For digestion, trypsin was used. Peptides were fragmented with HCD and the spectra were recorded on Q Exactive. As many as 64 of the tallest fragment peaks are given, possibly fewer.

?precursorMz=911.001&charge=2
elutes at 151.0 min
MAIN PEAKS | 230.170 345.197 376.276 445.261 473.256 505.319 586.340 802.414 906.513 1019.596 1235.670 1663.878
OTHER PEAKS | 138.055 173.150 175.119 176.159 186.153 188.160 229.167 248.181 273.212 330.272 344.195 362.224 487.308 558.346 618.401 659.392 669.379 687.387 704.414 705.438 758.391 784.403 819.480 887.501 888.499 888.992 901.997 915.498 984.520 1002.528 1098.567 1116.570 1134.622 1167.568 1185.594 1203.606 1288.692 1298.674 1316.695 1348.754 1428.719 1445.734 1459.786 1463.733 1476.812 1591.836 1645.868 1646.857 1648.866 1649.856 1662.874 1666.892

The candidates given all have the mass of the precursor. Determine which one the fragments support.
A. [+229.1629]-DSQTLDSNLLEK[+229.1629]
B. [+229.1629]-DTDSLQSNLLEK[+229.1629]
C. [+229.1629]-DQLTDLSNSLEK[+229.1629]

The answer is C. The b and y ion matches total 8 for A, 8 for B and 22 for C.

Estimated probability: 99%
Peak annotations: 802.414 (b5) | 230.170 (whole tag) | 345.197 (b1) | 376.276 (y1) | 473.256 (b2) | 586.340 (b3) | 1019.596 (y7) | 906.513 (y6) | 505.319 (y2) | 445.261 (a2) | 1235.670 (y9) | 687.387 (b4) | 705.438 (y4) | 558.346 (a3) | 915.498 (b6) | 819.480 (y5) | 1134.622 (y8) | 1116.570 (b8) | 901.997 (parent-H2O++) | 1445.734 (b11) | 618.401 (y3) | 1203.606 (b9) | 1002.528 (b7) | 1348.754 (y10) | 1476.812 (y11) | 1459.786 (y11-NH3) | 1316.695 (b10) | 659.392 (a4) | 487.308 (y2-H2O) | 669.379 (b4-H2O) | 1298.674 (b10-H2O) | 984.520 (b7-H2O) | 784.403 (b5-H2O) | 1428.719 (b11-NH3) | 888.499 (y6-H2O) | 1185.594 (b9-H2O) | 1098.567 (b8-H2O) | 887.501 (a6) | 1288.692 (a10)